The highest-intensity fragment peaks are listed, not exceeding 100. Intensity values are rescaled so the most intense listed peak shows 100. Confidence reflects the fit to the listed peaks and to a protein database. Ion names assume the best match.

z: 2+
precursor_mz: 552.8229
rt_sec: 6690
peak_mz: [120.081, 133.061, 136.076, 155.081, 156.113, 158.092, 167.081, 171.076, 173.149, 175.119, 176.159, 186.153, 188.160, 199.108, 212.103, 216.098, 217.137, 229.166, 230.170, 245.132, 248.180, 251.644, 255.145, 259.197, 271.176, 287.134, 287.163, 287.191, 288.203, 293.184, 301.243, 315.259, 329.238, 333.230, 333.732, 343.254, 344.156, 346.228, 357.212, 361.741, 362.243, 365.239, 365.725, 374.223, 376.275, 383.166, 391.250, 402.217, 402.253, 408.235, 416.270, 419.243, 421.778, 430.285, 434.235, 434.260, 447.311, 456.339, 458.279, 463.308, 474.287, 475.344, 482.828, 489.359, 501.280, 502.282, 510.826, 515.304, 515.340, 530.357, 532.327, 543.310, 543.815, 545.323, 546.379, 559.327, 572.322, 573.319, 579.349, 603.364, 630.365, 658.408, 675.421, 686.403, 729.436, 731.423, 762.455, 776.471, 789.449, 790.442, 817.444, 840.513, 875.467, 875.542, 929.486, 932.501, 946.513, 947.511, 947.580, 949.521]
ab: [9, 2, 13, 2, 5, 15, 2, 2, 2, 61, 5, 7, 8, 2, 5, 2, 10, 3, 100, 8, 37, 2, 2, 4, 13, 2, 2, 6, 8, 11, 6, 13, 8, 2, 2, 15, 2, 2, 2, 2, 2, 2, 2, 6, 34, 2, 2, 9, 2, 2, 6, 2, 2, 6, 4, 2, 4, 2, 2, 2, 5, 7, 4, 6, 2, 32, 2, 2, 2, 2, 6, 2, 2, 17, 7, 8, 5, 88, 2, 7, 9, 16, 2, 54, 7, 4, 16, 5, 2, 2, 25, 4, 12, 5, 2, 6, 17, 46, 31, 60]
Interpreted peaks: y1+ +R = 175.119; y2+ +L = 288.203; y3+ +M = 419.243; y4+ +I = 532.327; y5+ +A = 603.364; y6+ +Q = 731.423; b1+ +[TMT6plex]-G = 287.191; b2+ +S = 374.223; b3+ +Q = 502.282; b4+ +A = 573.319; b5+ +I = 686.403; b6+ +M = 817.444; y1-NH3+ = 158.092; y2-NH3+ = 271.176; y3-NH3+ = 402.217; y4-NH3+ = 515.304; a1+ = 259.197; a2+ = 346.228; a3+ = 474.287; a4+ = 545.323; a5+ = 658.408; a6+ = 789.449; p-H2O++ = 543.815; internal SQA = 287.134; tag ion = 230.170
Proposed peptide: [TMT6plex]-GSQAIMLR
Confidence in the match: secure, 99%
Competing matches: none in contention
Modified residues: a TMT 6/10/11-plex tag on the N-terminus
Share of listed intensity explained: 47%
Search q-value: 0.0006
Protein match: Laminin subunit beta-3 (LAMB3, Q13751)
Organism: Homo sapiens
Order taken from the database: none

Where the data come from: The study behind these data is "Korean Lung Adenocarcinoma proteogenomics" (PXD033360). The origin of the sample is Homo sapiens. Conditions of this sample: material: lung tissue; clinical group: never-smoker lung adenocarcinoma without EGFR or ALK alteration; extract: tryptic peptides, high-pH reversed-phase fraction, global proteome; fraction: 22. Protein cleavage by trypsin. Spectra from Q Exactive, fragmentation method HCD.